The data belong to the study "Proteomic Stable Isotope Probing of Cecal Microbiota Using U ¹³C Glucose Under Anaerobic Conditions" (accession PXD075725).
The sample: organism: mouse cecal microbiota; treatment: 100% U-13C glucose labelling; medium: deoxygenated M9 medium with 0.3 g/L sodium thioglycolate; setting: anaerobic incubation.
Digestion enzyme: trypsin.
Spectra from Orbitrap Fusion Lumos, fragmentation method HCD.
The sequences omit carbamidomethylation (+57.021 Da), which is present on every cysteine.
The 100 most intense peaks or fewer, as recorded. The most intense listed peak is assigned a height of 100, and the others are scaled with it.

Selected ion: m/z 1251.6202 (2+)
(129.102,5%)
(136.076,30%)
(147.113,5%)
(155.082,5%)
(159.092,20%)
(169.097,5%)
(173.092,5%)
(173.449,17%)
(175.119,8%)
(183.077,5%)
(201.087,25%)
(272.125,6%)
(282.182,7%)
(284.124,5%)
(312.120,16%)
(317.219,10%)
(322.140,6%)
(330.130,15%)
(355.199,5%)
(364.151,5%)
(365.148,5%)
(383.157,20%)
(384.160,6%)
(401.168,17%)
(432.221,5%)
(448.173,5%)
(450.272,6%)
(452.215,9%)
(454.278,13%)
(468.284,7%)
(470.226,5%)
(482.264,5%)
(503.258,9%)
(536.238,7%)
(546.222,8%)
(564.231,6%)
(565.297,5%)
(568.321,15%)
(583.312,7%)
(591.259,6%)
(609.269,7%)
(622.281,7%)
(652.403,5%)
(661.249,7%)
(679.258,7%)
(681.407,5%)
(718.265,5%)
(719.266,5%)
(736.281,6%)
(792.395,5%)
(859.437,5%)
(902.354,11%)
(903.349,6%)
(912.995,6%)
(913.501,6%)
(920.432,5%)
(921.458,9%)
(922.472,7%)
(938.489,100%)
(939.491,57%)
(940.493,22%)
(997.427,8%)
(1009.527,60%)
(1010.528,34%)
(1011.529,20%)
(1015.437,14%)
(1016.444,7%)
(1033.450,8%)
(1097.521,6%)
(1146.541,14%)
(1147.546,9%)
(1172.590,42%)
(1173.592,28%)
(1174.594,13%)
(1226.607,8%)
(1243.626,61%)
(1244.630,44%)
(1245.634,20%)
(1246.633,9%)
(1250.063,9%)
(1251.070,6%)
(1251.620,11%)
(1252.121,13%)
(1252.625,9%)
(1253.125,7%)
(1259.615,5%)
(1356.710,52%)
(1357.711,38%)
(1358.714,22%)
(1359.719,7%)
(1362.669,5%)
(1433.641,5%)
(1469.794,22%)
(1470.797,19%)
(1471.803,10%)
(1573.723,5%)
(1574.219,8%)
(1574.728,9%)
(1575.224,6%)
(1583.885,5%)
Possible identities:
1. EAEAYDGPSLIIAYAPCINHGIK, 50%
2. EAEAYDGPSLIIAYAPCINHGLK, 50%
Observed mass: 2501.226 Da
Ion assignments for the first candidate: 147.11 [y1 +K], 317.22 [y3 +GI], 454.28 [y4 +H], 568.32 [y5 +N], 681.41 [y6 +I], 938.49 [y8 +PC], 1009.53 [y9 +A], 1172.59 [y10 +Y], 1243.63 [y11 +A], 1356.71 [y12 +I], 1469.79 [y13 +I], 201.09 [b2 +EA], 330.13 [b3 +E], 401.17 [b4 +A], 564.23 [b5 +Y], 679.26 [b6 +D], 736.28 [b7 +G], 1033.45 [b10 +PSL], 1146.54 [b11 +I], 1259.62 [b12 +I], 129.10 [y1-H2O], 921.46 [y8-NH3], 1226.61 [y11-NH3], 183.08 [b2-H2O], 312.12 [b3-H2O], 383.16 [b4-H2O], 546.22 [b5-H2O], 661.25 [b6-H2O], 718.27 [b7-H2O], 902.35 [b9-H2O], 1015.44 [b10-H2O], 173.09 [a2], 536.24 [a5], 1251.62 [precursor++], 155.08 [int(GP)], 169.10 [int(AP)], 272.13 [int(AEA)], 355.20 [int(GPSL)], 364.15 [int(EAY)], 622.28 [int(PCINH)], 136.08 [imm. Y], 384.16 [b4-H2O M+1], 903.35 [b9-H2O M+1], 939.49 [y8 M+1], 940.49 [y8 M+2], 1010.53 [y9 M+1], 1011.53 [y9 M+2], 1016.44 [b10-H2O M+1], 1147.55 [b11 M+1], 1173.59 [y10 M+1], 1174.59 [y10 M+2], 1244.63 [y11 M+1], 1245.63 [y11 M+2], 1246.63 [y11 M+3], 1252.12 [precursor++ M+1], 1252.63 [precursor++ M+2], 1253.13 [precursor++ M+3], 1357.71 [y12 M+1], 1358.71 [y12 M+2], 1359.72 [y12 M+3], 1470.80 [y13 M+1], 1471.80 [y13 M+2]